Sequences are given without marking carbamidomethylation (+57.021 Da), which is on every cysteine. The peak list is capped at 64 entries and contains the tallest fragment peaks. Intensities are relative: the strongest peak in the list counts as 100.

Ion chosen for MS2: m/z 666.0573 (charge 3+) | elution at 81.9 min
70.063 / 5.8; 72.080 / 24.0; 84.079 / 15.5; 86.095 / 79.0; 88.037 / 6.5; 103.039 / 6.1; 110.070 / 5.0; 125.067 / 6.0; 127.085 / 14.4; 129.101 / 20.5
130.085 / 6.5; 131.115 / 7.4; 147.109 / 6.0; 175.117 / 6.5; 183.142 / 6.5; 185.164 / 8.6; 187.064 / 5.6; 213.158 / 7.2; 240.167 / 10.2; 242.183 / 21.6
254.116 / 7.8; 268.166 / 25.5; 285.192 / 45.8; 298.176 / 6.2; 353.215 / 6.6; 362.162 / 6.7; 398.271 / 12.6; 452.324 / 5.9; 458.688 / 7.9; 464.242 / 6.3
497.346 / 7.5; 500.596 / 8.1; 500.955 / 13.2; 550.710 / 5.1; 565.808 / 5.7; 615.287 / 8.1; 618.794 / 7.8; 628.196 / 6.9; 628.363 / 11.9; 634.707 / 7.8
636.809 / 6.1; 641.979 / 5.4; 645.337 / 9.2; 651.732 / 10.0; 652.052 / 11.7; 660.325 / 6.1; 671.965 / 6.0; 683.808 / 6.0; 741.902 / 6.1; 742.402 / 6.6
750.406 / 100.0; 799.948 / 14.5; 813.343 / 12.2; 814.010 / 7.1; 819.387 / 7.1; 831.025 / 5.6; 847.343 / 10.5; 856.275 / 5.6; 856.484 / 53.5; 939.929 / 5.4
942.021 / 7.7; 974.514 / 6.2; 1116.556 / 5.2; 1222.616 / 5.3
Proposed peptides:
* IK[Carbamyl]LVPINLQNRPAWYK	0.40
Precursor neutral mass: 1995.150 Da
What each peak is:
imm P	70.063
imm V	72.080
imm L/I	86.095
y1-18	129.101
y1-17	130.085
int(LV-28)	185.164
int(LV)	213.158
b4-18^2	240.167
b2-17	268.166
b2	285.192
b3	398.271
b4	497.346
y10^2	645.337
y12-17^2	741.902
y12-17^2+i	742.402
y12^2	750.406
y13^2	799.948
y14^2	856.484
y15^2	942.021

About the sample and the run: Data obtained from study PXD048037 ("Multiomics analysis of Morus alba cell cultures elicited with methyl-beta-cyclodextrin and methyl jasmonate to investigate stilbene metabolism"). The sample originates from Morus alba. Conditions of this sample: material: suspension culture cells; extract: total protein, phenol extraction, tryptic digest. For digestion, trypsin was used. Acquisition details: instrument 6550 iFunnel Q-TOF LC/MS, fragmentation CID.